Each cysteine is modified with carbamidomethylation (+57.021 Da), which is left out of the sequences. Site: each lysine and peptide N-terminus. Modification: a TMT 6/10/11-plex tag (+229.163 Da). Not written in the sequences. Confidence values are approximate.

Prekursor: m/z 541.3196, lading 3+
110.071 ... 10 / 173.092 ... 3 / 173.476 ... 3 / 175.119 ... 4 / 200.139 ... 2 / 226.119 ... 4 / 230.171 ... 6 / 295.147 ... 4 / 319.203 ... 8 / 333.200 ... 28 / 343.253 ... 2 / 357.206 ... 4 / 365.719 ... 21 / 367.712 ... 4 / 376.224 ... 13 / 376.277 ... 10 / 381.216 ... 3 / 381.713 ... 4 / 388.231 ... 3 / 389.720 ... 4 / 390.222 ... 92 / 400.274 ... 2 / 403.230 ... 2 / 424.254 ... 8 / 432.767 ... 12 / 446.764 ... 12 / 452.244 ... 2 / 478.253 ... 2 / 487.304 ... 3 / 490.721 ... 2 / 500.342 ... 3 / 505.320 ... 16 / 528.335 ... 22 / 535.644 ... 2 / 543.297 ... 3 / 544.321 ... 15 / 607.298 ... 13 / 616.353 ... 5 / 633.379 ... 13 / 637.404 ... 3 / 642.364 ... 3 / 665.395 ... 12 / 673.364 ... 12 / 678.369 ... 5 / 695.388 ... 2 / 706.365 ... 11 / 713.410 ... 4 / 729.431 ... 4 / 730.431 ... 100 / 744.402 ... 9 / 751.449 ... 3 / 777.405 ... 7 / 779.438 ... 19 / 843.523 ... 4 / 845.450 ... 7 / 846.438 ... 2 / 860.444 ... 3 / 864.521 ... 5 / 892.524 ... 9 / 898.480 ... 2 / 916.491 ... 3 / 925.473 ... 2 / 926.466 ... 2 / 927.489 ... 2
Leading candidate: LGQHNIPQEK 0.99
Modified residues: only the fixed ones | Calculated monoisotopic mass: 1620.9353 Da | Matched intensity: 69% | Bonds covered: 9 of 9 | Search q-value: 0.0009 | Protein: Sulfatase N-terminal domain-containing protein (CHLRE_04g226050v5, A0A2K3DUM3) | Residues: 286-295 | Species: Chlamydomonas reinhardtii | Measured neutral mass: 1620.937 Da | Order taken from the database: none
Peak assignments: 110.071 = imm(H); 226.119 = PQ internal; 230.171 = whole tag; 333.200 = b4²⁺; 343.253 = b1; 357.206 = y4-NH3²⁺; 365.719 = y4²⁺; 376.277 = y1; 381.216 = b5-H2O²⁺; 381.713 = b5-NH3²⁺; 390.222 = b5²⁺; 400.274 = b2; 446.764 = b6²⁺; 487.304 = y2-H2O; 500.342 = a3; 505.320 = y2; 528.335 = b3; 535.644 = p-NH3³⁺; 616.353 = y3-NH3; 633.379 = y3; 637.404 = a4; 665.395 = b4; 713.410 = y4-NH3; 730.431 = y4; 779.438 = b5; 843.523 = y5; 864.521 = a6; 892.524 = b6

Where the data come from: The sample derives from Chlamydomonas reinhardtii. Cells grown in TAP or nitrogen-free TAP under continuous light at 25 °C; extracellular vesicles isolated from culture medium and proteins analysed by LC-MS/MS on an Orbitrap Fusion. The peptides come from proteins digested with trypsin. How were the spectra acquired? On Orbitrap Fusion, using HCD.